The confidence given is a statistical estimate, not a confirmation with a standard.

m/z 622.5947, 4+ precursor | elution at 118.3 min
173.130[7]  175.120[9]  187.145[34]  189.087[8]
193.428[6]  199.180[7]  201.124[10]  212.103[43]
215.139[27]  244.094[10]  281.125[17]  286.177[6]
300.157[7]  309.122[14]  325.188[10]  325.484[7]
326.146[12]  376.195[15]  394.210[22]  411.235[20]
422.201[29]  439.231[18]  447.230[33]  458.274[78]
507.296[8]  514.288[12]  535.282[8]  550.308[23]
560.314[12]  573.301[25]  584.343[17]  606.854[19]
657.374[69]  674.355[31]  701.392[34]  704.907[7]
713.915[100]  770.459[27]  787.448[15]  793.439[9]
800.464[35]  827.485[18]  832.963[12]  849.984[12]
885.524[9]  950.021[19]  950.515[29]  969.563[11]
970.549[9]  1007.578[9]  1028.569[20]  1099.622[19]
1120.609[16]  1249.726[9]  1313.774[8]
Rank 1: LTSSSIEALSHLKGIYLNLASNR
Estimated probability: 99%
Formula: C109H183N31O35
Bond coverage: 12 of 22
Protein match: CD180 antigen (Cd180, Q62192)
Protein positions: 532-554
Taxon: Mus musculus
Ions assigned:
- 187.15: a2
- 447.23: y4
- 674.36: y6
- 950.52: y8
- 215.14: b2
- 950.02: y17++
- 1120.61: y10
- 376.20: y3
- 787.45: y7
- 560.31: y5
- 849.98: y15++
- 793.44: y14++
- 175.12: y1
Probably mixed in: GGPNIITLADIVKDPVSR, 3+, precursor 622.36. Ions: b3 212.10, b4 326.15, b5 439.23, y4 458.27, y5 573.30, y6 701.39, y7 800.46, y9 1028.57

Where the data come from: The sample analysed here came from Mus musculus. The peptides come from proteins digested with trypsin. Acquisition details: instrument Orbitrap Exploris 480, fragmentation HCD.